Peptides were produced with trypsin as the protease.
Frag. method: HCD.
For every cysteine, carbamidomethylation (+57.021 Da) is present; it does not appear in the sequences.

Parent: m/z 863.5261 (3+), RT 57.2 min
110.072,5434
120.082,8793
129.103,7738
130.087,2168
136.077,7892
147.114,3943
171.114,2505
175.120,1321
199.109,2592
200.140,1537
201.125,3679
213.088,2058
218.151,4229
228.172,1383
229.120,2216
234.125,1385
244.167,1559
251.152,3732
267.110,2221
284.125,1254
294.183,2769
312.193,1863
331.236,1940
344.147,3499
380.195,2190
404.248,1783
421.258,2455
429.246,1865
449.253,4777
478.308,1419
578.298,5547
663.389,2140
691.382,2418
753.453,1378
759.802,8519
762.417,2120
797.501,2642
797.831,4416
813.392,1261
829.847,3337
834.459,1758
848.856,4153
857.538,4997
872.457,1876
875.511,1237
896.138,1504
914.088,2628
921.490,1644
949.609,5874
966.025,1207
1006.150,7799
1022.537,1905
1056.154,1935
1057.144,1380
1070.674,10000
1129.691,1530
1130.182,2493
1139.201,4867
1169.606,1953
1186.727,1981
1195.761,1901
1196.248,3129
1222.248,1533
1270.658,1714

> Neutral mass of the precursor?
Applying (m/z − 1.00728) × 3 yields 2587.556 Da.

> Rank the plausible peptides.
TPLHEIALSIKLLRLGGIGQFLAK
Match probability: 99%

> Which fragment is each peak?
y20^2 at 1070.67; imm(F) at 120.08; y21^3 at 759.80; y19^2 at 1006.15; y1-H2O at 129.10; y18^2 at 949.61; b5 at 578.30; imm(H) at 110.07; y16^2 at 857.54; y21^2 at 1139.20; b4 at 449.25; y22^3 iso1 at 797.83; y2 at 218.15; y1 at 147.11; LH internal at 251.15; y2-NH3 at 201.13; y23^3 at 829.85; b3-H2O at 294.18; y22^3 at 797.50; y17^2 at 914.09; b2 at 199.11; a2 at 171.11; y21-H2O^2 at 1130.18; a4 at 421.26; b6 at 691.38; HE internal at 267.11; LHE internal at 380.20; y1-NH3 at 130.09; y6 at 663.39; b7 at 762.42; y22-H2O^2 at 1186.73; y3 at 331.24; b20^2 at 1056.15; b8-H2O^2 at 429.25; b3 at 312.19; y2-H2O at 200.14; b21^2 at 1129.69; y4 at 478.31; b8 at 875.51